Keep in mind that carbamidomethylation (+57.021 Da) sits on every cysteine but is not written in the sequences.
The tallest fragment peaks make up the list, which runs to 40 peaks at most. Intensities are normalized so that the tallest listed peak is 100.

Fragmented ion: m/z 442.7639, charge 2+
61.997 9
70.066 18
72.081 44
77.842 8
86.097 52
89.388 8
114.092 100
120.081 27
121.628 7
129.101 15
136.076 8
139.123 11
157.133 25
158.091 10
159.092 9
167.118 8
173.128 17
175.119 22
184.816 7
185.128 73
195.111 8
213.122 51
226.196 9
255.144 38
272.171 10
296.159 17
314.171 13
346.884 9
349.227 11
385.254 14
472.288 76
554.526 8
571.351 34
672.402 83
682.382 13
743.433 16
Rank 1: ALEVSIPR [99%]
Formula: C39H69N11O12
Monoisotopic mass: 883.5127 Da
Error: +0.6 ppm
Share of listed intensity explained: 53%
Backbone bonds with an ion: 6 of 7
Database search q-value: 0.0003
Protein match: Ras-GEF domain-containing protein (ASPBRDRAFT_192166, A0A1L9UWA3)
Location: 258-265
Stretches of unproven order: A1-L2
Labelled peaks: 70.066 = immonium P, 72.081 = immonium V, 86.097 = immonium L/I, 157.133 = a2, 158.091 = y1-NH3, 167.118 = b2-H2O, 175.119 = y1, 185.128 = b2, 255.144 = y2-NH3, 272.171 = y2, 296.159 = b3-H2O, 314.171 = b3, 385.254 = y3, 472.288 = y4, 571.351 = y5, 682.382 = y6-H2O

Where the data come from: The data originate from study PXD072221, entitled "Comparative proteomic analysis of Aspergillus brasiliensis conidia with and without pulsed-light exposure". The specimen is from Aspergillus brasiliensis CBS 101740. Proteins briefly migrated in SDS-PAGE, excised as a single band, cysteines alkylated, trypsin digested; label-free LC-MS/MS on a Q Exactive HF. Recorded for this sample: strain: CBS 101740; material: conidia; treatment: pulsed light; dose: 1.24 J/cm2. For digestion, trypsin was used. Instrument = Q Exactive HF.